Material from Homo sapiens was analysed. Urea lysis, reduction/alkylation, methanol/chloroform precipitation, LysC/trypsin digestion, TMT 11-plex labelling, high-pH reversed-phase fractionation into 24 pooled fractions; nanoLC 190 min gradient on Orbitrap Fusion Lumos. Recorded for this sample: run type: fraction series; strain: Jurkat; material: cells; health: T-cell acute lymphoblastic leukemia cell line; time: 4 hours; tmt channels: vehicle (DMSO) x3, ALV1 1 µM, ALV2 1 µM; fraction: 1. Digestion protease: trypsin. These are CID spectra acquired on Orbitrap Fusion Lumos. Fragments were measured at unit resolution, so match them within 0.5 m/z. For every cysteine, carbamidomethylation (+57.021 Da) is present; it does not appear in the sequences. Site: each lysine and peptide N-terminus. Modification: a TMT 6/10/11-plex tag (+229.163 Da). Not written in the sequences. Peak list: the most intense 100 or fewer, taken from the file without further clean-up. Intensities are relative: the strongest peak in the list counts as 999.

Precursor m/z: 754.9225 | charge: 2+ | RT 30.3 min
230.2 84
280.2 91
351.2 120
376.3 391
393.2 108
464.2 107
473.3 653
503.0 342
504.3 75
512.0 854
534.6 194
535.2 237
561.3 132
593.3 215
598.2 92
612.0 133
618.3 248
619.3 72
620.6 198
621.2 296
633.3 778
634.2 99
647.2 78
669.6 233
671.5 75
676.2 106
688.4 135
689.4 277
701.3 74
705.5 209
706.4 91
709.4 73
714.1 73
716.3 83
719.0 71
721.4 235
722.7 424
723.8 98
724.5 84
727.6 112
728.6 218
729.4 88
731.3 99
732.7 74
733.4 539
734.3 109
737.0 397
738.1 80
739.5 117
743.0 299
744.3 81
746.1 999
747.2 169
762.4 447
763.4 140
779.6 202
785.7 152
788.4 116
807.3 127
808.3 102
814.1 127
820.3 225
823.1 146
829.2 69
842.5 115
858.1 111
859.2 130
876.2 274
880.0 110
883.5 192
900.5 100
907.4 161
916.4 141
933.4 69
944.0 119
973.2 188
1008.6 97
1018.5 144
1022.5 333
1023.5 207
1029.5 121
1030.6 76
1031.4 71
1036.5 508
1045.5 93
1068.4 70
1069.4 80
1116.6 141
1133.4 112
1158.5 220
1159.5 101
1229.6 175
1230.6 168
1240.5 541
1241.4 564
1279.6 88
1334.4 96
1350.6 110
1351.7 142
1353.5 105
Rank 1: YAEQVSEPK, almost certain, 99%
Formula: C62[13C]8H111N13[15N]2O21 | Intensity explained: 24% | Bond coverage: 8 of 8 | Protein match: Zinc finger and BTB domain-containing protein 49 (ZBTB49, Q6ZSB9) | Taxon: Homo sapiens
Fragment annotation: y1 376.3; b1 393.2; b2 464.2; y2 473.3; b3 593.3; y4-H2O 671.5; y4 689.4; b4 721.4; precursor-H2O 2+ 746.1; y5 788.4; b5 820.3; b6 907.4; y6 916.4; b7-H2O 1018.5; b7 1036.5; y7 1045.5; y8 1116.6